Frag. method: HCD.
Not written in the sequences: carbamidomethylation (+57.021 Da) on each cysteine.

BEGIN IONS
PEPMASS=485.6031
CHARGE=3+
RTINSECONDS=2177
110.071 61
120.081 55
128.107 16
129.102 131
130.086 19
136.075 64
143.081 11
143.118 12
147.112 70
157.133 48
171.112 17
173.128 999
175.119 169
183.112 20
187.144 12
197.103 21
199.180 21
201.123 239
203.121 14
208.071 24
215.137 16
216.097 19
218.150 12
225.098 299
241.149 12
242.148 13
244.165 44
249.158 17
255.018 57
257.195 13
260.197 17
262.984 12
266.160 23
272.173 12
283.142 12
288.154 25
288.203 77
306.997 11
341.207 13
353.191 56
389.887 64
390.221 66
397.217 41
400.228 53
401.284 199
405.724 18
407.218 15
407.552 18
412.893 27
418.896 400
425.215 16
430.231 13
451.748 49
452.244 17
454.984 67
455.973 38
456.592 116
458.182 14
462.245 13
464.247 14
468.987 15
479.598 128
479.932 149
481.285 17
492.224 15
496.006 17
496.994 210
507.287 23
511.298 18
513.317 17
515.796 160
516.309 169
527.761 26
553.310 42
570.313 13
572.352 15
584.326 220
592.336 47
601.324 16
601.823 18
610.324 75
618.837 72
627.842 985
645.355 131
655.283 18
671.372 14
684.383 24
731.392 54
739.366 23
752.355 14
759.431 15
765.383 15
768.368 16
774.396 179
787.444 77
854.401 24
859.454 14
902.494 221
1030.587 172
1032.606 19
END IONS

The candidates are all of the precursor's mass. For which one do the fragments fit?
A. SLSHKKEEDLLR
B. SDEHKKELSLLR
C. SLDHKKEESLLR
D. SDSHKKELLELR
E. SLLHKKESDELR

Answer: A, SLSHKKEEDLLR. b and y ions matched: 20 for A, 6 for B, 7 for C, 3 for D and 5 for E.

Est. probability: 99%
Peak annotations: 110.07 is immonium H, 173.13 is a_2, 175.12 is y_1, 183.11 is b_2-18, 197.10 is internal-SH-28, 201.12 is b_2, 225.10 is internal-SH, 257.20 is internal-KK, 266.16 is internal-HK, 288.15 is b_3, 288.20 is y_2, 341.21 is b_6^2, 353.19 is internal-SHK, 389.89 is y_9^3, 390.22 is y_9^3 isotope, 397.22 is b_7-17^2, 401.28 is y_3, 405.72 is b_7^2, 418.90 is y_10^3, 425.22 is b_4, 451.75 is y_7^2, 456.59 is y_11^3, 479.60 is precursor-18^3, 479.93 is precursor-17^3, 481.29 is internal-SHKK, 507.29 is y_8-17^2, 515.80 is y_8^2, 516.31 is y_4, 527.76 is b_9^2, 553.31 is b_5, 584.33 is y_9^2, 618.84 is y_10-18^2, 627.84 is y_10^2, 645.36 is y_5, 684.38 is y_11^2, 774.40 is y_6, 902.49 is y_7, 1030.59 is y_8